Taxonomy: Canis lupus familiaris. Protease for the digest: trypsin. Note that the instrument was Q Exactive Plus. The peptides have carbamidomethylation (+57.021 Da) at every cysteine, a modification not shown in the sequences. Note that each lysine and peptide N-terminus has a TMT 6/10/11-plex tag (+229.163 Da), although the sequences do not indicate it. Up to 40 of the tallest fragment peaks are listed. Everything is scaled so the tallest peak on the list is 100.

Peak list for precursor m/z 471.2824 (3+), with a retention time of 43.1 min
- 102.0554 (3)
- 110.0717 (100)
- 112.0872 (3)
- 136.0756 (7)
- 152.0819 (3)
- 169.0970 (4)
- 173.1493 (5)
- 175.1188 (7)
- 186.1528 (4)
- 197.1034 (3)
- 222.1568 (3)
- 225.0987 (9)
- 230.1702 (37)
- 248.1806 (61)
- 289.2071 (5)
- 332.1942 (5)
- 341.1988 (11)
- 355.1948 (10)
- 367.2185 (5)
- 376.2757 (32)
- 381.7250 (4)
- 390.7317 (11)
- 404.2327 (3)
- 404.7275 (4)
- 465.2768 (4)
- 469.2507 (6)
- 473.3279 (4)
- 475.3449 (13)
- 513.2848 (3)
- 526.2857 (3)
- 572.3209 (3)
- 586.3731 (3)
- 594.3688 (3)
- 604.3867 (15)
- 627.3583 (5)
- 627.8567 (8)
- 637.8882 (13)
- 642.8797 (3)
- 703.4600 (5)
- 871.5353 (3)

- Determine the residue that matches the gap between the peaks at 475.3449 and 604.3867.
  The gap amounts to 129.0418; the matching residue is glutamate (E) at residue mass 129.0426.

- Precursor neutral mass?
  Subtract 1.00728 from the m/z and multiply the result by 3: 1410.825 Da.

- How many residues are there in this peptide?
  9 residues long.

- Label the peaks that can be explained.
  102.0554	immonium E
110.0717	immonium H
169.0970	int(PA)
230.1702	whole tag
355.1948	b5++
376.2757	y1+
404.7275	b6++
465.2768	precursor-H2O+++
469.2507	b7++
475.3449	y2+
586.3731	y3-H2O+
604.3867	y3+
703.4600	y4+

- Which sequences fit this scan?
  1. HSSPAVEVK (confidence 99%)

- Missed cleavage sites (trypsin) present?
  Zero.

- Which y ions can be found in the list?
  y1, y2, y3 and y4.

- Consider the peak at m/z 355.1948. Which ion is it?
  The signal at m/z 355.1948 is annotated b5++: the first 5 residues (HSSPA), charge 2+.